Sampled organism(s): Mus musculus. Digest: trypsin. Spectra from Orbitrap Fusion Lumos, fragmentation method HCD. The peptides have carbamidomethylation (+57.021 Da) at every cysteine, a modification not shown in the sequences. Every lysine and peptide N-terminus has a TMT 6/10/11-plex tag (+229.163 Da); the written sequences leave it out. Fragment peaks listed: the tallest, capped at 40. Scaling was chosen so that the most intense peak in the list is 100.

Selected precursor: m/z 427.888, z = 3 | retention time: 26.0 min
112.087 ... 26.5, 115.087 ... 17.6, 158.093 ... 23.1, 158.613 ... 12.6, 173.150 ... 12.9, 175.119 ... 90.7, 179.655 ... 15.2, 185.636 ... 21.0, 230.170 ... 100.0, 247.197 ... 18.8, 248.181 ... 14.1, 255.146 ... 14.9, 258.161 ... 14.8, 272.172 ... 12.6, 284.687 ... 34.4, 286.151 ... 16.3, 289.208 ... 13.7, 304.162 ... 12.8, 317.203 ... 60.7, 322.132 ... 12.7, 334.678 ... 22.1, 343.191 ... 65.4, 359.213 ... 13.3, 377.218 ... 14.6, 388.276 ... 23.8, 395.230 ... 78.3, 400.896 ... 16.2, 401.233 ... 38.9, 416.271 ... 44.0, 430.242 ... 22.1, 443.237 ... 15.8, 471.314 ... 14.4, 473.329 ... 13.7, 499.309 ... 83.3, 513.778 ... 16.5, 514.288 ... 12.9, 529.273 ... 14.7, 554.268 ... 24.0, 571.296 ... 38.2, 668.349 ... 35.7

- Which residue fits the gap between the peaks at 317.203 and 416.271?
  Observed difference: 99.068. Matching residue: valine (V). Residue mass: 99.068.

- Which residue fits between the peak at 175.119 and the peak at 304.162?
  The gap is 129.043, which matches glutamate (E), residue mass 129.043.

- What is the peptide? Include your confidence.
  SVT[+79.9663]PQRER
Conf.: 0.99
Other contenders: -

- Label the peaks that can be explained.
  230.170 intact tag, 175.119 y1, 499.309 b3-H3PO4, 395.230 parent-H3PO4+++, 343.191 y5++, 317.203 b1, 416.271 b2, 571.296 y4-NH3, 668.349 y5-NH3, 112.087 Imm-R-NH3, 554.268 b7++, 388.276 a2, 158.093 y1-NH3, 334.678 y5-NH3++, 286.151 y2-H2O, 443.237 y3-NH3, 289.208 a1, 304.162 y2